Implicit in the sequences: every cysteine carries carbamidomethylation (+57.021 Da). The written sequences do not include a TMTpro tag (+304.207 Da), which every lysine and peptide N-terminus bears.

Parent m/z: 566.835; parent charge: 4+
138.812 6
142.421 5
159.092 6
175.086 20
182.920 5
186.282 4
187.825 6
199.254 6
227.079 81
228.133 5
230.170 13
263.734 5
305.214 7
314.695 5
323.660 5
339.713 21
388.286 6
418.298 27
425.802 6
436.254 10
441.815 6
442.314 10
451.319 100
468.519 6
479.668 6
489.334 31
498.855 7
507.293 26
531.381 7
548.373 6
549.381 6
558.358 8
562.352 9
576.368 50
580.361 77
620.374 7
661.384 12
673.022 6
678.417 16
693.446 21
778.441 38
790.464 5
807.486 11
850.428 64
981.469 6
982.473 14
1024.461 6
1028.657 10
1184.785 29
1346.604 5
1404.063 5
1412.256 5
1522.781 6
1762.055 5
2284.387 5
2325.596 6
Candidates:
1. MALDDMVSTLKK (99%)
PTMs: only the fixed ones
Chemical formula: C81[13C]21H177N17[15N]6O28S2
Matched intensity: 31%
Bond coverage: 10 of 11
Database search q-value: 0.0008
Species: Rattus norvegicus
Fragment matches: 305.214 (intact tag) | 436.254 (b1) | 442.314 (y2++) | 451.319 (y1) | 498.855 (y3++) | 507.293 (b2) | 549.381 (y4++) | 620.374 (b3) | 850.428 (b5) | 981.469 (b6) | 1184.785 (y5)

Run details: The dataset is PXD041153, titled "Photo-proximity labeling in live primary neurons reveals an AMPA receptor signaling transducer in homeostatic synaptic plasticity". This one is from Rattus norvegicus. Sample details: material: primary neurons. Proteins were cut into peptides with trypsin. MS used: Orbitrap Exploris 480. Peaks come from MaxQuant's processed lists, in which most multiply charged fragments are given as 1+.